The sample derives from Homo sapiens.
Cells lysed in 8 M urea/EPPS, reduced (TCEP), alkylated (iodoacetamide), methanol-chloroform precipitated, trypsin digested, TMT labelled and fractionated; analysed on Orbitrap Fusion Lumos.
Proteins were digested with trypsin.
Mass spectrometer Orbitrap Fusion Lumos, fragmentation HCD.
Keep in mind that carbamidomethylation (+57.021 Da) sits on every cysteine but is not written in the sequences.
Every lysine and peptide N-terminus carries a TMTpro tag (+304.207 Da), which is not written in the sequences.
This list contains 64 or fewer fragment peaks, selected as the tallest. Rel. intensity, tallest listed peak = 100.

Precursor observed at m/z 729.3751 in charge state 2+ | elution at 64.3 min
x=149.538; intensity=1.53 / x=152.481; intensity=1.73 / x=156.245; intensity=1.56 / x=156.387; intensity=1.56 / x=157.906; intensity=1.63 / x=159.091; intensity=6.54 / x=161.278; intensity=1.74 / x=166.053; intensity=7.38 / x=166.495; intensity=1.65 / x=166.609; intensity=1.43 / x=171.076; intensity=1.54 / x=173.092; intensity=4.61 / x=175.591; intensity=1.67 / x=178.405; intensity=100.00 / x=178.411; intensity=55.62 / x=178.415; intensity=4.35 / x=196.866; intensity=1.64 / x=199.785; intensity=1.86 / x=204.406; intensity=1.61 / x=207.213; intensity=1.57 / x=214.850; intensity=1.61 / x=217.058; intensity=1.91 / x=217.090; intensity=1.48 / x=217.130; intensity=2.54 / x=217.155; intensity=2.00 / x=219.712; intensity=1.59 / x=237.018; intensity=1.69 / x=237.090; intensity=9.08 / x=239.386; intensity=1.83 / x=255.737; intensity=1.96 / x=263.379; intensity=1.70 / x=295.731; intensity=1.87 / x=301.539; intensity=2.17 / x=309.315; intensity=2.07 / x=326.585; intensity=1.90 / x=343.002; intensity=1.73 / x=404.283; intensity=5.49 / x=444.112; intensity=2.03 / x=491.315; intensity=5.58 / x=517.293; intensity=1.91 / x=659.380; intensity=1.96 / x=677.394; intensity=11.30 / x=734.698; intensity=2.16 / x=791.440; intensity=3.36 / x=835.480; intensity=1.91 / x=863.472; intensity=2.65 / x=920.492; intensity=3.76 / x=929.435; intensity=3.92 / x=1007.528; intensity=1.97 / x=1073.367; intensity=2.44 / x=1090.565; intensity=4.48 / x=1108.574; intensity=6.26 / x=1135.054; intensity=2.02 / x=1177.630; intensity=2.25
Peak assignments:
166.053 → y1
237.090 → y2
404.283 → b1
491.315 → b2
677.394 → b3
863.472 → b4
920.492 → b5
1007.528 → b6
1108.574 → b7
173.092 → y2-CH4SO
659.380 → b3-H2O
1090.565 → b7-H2O
835.480 → a4
159.091 → imm. W
First choice: VSWWGSTLAM[Oxidation] (prob. 99%)
Chemical formula: C61[13C]7H101N13[15N]2O18S
Monoisotopic mass: 1456.7345 Da
Mass error: +0.8 ppm
Intensity explained: 24%
Bonds covered: 9 of 9
Protein match: E3 SUMO-protein ligase ZBED1 (ZBED1, O96006)
Position in protein: 351-360
Taxon: Homo sapiens
Neutral mass: 1456.736 Da